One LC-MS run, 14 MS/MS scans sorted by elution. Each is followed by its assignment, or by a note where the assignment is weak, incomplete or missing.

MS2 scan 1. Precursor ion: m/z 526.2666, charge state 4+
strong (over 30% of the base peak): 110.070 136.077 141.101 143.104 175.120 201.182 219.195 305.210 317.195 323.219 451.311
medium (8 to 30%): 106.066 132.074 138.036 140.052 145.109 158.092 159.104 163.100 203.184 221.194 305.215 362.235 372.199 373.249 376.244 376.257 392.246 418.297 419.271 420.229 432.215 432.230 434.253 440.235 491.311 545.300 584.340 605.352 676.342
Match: [+304.2054]-AHAASHVTDTMMLN[+0.9840]AAR [firm]
Annotation: {"Imm-H": 110.070, "y1-NH3": 158.092, "y1": 175.120, "cleaved tag": 305.210, "y3": 317.195, "b1": 376.244, "y4": 432.215, "b6++": 440.235, "y5": 545.300, "b3": 584.340, "y6": 676.342}

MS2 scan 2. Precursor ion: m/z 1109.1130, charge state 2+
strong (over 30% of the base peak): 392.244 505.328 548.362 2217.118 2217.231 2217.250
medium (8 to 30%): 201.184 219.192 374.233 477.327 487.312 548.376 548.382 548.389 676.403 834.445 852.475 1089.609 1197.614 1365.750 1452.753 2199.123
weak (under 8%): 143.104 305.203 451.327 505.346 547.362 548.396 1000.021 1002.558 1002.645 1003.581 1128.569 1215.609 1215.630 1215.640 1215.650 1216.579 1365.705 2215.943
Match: [+304.2054]-SLPYSP[+15.9949]YSPQTQPK[+304.2054] [fair]
Annotation: {"b1": 392.244, "a2": 477.327, "b2-H2O": 487.312, "b2": 505.328, "y2": 548.376, "b5": 852.475, "y7": 1089.609, "b7": 1128.569, "b8-H2O": 1197.614, "b8": 1215.630, "y9": 1365.750, "y10": 1452.753}

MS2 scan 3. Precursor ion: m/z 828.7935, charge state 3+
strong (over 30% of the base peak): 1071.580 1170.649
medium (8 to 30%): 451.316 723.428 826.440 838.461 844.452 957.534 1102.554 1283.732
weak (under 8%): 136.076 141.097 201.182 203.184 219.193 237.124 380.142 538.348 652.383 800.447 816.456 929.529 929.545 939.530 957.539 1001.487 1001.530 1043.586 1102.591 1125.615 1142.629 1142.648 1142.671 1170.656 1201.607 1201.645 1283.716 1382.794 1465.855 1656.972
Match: [+304.2054]-RN[-17.0265]GQTLNVLVTYDANSK[+304.2054] [tentative] or [+304.2054]-RNGQ[-17.0265]TLNVLVTYDANSK[+304.2054] [speculative]
Positional isomers that this scan does not fully resolve.
Annotation for the first candidate: {"Imm-Y": 136.076, "int(TYD)": 380.142, "y1": 451.316, "y2": 538.348, "y3": 652.383, "y4": 723.428, "a5": 816.456, "b5-H2O": 826.440, "y5": 838.461, "b5": 844.452, "a6": 929.545, "b6-H2O": 939.530, "b6": 957.539, "y6": 1001.530, "a7": 1043.586, "b7": 1071.580, "y7": 1102.554, "a8": 1142.648, "b8": 1170.656, "y8": 1201.645, "b9": 1283.732, "b10": 1382.794, "b11-H2O": 1465.855}

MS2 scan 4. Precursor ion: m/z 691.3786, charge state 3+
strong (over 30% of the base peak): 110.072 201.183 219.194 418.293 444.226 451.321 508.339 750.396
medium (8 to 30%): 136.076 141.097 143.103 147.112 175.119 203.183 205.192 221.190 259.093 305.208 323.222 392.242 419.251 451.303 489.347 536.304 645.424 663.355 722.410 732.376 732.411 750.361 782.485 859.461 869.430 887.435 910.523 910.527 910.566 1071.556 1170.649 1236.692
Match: [+304.2054]-SVDGSHFLTGSLDK[+304.2054] selected as M+1 [fair]
Annotation: {"Imm-H": 110.072, "cleaved tag": 305.208, "b1": 392.242, "b6++": 444.226, "y1": 451.321, "b4": 663.355, "b5-H2O": 732.376, "b5": 750.396, "b6-H2O": 869.430, "b6": 887.435}

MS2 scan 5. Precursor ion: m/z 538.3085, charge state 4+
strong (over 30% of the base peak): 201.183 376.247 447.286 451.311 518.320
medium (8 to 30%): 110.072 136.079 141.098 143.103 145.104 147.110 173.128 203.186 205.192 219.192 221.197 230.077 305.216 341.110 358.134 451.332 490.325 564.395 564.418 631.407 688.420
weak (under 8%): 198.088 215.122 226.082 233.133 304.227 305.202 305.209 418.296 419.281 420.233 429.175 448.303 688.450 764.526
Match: [+304.2054]-AAAIGANN[+0.9840]QAAQSILK[+304.2054] [speculative] or [+304.2054]-AAAIGAN[+0.9840]NQAAQSILK[+304.2054] [speculative] or [+304.2054]-AAAIGANNQAAQSILK[+304.2054] selected as M+1 [speculative] or [+304.2054]-AAAIGANNQAAQ[+0.9840]SILK[+304.2054] [speculative]
Organism: Arachis hypogaea
Annotation for the first candidate: {"int(NN[+0.9840])": 230.077, "cleaved tag": 305.209, "int(NN[+0.9840]Q)": 358.134, "b1": 376.247, "a2": 419.281, "b2": 447.286, "y1": 451.311, "a3": 490.325, "b3": 518.320, "y2": 564.395, "b4": 631.407, "b5": 688.420, "y4": 764.526}

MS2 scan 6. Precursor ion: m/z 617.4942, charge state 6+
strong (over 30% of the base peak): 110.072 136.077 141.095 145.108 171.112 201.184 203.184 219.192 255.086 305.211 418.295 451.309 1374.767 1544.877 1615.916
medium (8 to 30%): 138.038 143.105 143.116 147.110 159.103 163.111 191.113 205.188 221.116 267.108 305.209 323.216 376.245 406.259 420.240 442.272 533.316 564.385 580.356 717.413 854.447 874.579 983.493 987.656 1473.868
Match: [+304.2054]-HK[+304.2054]IEEEVAAVAAVGAGGYAFHEHHEK[+304.2054] selected as M+1 [good]
Organism: Arachis hypogaea
Annotation: {"Imm-H": 110.072, "Imm-Y": 136.077, "cleaved tag": 305.211, "b1": 442.272, "y1": 451.309, "y2": 580.356, "y3": 717.413, "b2": 874.579, "b3": 987.656, "b6": 1374.767, "b7": 1473.868, "b8": 1544.877, "b9": 1615.916}

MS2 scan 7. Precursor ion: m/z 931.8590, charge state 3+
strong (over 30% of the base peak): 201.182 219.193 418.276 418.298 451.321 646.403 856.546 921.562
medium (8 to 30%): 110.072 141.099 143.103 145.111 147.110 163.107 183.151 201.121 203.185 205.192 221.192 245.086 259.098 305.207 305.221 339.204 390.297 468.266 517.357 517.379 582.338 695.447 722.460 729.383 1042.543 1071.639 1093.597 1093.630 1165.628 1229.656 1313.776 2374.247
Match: [+304.2054]-IVEPIQSIEFTHGDGAAGTIK[+304.2054] selected as M+2 [firm]
Organism: Arachis hypogaea
Annotation: {"Imm-H": 110.072, "int(PIQ)": 339.204, "a1": 390.297, "b1": 418.298, "y1": 451.321, "b2": 517.357, "b3": 646.403, "y4": 722.460, "b5": 856.546, "y7": 921.562, "b7": 1071.639, "y9": 1093.630, "b9": 1313.776, "y20": 2374.247}

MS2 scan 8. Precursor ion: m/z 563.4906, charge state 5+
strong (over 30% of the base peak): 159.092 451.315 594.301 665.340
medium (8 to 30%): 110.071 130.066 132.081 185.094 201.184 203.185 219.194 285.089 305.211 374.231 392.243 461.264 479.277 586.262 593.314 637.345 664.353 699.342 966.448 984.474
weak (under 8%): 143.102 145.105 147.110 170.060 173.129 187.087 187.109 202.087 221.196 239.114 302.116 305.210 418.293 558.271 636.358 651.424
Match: [+304.2054]-SSN[+0.9840]AWDPSYTHIGIDVNSIK[+304.2054] [fair] or [+304.2054]-SSNAWDPSYTHIGIDVN[+0.9840]SIK[+304.2054] [speculative] or [+304.2054]-SSNAWDPSYTHIGIDVNSIK[+304.2054] selected as M+1 [speculative]
Annotation for the first candidate: {"Imm-H": 110.071, "Imm-W": 159.092, "int(TH)": 239.114, "cleaved tag": 305.211, "y4-H2O++": 374.231, "b1": 392.243, "y1": 451.315, "b2-H2O": 461.264, "b2": 479.277, "int(PSYTH)": 586.262, "b3": 594.301, "a4": 637.345, "y3": 651.424, "b4": 665.340, "int(PSYTHI)": 699.342, "b6": 966.448}

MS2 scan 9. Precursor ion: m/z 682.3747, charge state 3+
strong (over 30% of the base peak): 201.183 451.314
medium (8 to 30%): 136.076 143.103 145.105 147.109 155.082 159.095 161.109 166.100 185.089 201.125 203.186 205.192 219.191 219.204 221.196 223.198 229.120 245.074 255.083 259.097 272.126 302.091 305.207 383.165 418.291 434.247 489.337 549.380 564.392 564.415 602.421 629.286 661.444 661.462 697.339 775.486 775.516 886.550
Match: VGDEVEVLGLMQGGPLK[+304.2054] [fair]
Annotation: {"b3": 272.126, "y1": 451.314, "y2": 564.392, "b6": 629.286, "y3": 661.462, "y5": 775.486}

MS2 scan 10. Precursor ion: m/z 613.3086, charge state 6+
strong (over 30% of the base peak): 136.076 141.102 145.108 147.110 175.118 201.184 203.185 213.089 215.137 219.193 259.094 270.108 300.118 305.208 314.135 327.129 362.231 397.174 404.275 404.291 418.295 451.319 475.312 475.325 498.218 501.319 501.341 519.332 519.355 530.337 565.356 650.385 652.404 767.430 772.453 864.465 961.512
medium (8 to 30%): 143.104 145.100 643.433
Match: [+304.2054]-VSQN[+0.9840]GSNAPGDGFAFFIAPTDTTIPPN[+0.9840]SGGK[+304.2054] [tentative] or [+304.2054]-VSQNGSNAPGDGFAFFIAPTDTTIPPN[+0.9840]SGGK[+304.2054] selected as M+1 [speculative] or [+304.2054]-VSQNGSN[+0.9840]APGDGFAFFIAPTDTTIPPN[+0.9840]SGGK[+304.2054] [speculative]
Annotation for the first candidate: {"cleaved tag": 305.208, "b1": 404.275, "y1": 451.319, "y3": 565.356, "y4": 652.404, "y5": 767.430, "y6": 864.465, "y7": 961.512}

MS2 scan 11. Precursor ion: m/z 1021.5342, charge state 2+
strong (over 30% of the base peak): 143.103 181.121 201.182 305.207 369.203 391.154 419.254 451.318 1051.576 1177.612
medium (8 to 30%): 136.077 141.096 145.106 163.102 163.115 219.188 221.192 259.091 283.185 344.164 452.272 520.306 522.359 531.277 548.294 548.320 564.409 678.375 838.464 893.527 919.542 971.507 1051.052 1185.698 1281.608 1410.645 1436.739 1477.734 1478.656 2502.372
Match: [+304.2054]-SAGNNNPSTSEDLK[+304.2054] [tentative]
Annotation: {"y1": 451.318, "b3": 520.306, "y2": 564.409, "b12": 1478.656}

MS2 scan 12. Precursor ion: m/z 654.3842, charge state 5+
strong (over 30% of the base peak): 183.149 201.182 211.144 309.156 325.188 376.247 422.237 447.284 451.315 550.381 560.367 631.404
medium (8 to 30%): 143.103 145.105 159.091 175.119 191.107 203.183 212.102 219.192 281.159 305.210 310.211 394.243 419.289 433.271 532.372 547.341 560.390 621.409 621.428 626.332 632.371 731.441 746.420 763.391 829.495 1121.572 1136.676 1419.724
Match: [+304.2054]-AALAPTPLN[+0.9840]PPNLPLVLNSITSFAVK[+304.2054] [speculative] or [+304.2054]-AALAPTPLNPPNLPLVLNSITSFAVK[+304.2054] selected as M+1 [speculative] or [+304.2054]-AALAPTPLNPPN[+0.9840]LPLVLNSITSFAVK[+304.2054] [speculative] or [+304.2054]-AALAPTPLNPPNLPLVLN[+0.9840]SITSFAVK[+304.2054] [speculative]
A deamidated peptide is hard to tell from a heavier isotope of the unmodified one.
Organism: Arachis hypogaea
Annotation for the first candidate: {"int(PL-CO)": 183.149, "int(PL)": 211.144, "int(PN)": 212.102, "cleaved tag": 305.210, "int(PPN)": 309.156, "int(PLV)": 310.211, "b1": 376.247, "a2": 419.289, "int(PPNL)": 422.237, "b2": 447.284, "y1": 451.315, "a3": 532.372, "y2": 550.381, "b3": 560.367, "b4": 631.404, "int(PPNLPL)": 632.371, "b6": 829.495}

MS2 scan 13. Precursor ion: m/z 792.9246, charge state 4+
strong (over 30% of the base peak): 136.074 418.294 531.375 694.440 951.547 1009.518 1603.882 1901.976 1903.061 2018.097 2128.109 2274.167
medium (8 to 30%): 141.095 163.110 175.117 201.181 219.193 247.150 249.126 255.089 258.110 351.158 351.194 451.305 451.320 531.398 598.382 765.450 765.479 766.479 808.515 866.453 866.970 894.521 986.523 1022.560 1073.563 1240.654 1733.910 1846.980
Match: [+304.2054]-LIYAEGAEN[+0.9840]GLEFTIVRPFNWIGPR selected as M+1 [good]
Annotation: {"Imm-Y": 136.074, "y1": 175.117, "int(AEG)": 258.110, "b1": 418.294, "b2": 531.375, "b3": 694.440, "b4": 765.479, "b4 M+1": 766.479, "y14++": 866.453, "b5": 894.521, "b6": 951.547, "y8": 986.523, "y18++": 1073.563, "y18-H2O": 2128.109, "y20": 2274.167}

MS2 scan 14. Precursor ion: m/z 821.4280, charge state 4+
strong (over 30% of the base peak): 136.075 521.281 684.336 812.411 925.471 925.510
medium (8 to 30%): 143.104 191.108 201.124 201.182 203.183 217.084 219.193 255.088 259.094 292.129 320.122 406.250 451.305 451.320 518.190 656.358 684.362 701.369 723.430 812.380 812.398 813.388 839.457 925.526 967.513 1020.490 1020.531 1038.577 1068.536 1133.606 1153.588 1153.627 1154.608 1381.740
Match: [+304.2054]-TDYQLIDISEDGFVSLLTEN[+0.9840]GNTK[+304.2054] selected as M+1 [good]
Annotation: {"Imm-Y": 136.075, "int(IS)": 201.124, "int(YQ)": 292.129, "int(DGF)": 320.122, "y1": 451.320, "b2": 521.281, "a3": 656.358, "b3": 684.362, "y4": 723.430, "b4": 812.411, "b5": 925.510, "y6": 967.513, "b6": 1038.577, "y7": 1068.536, "b7": 1153.588, "y10": 1381.740}

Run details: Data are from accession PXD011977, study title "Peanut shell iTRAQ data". The sample analysed here came from Arachis hypogaea. Sample conditions: run type: fraction series; material: shell; extract: high-pH reversed-phase peptide fraction; itraq channels: mixed treatment conditions. The sample was digested using trypsin. Acquisition instrument: TripleTOF 5600.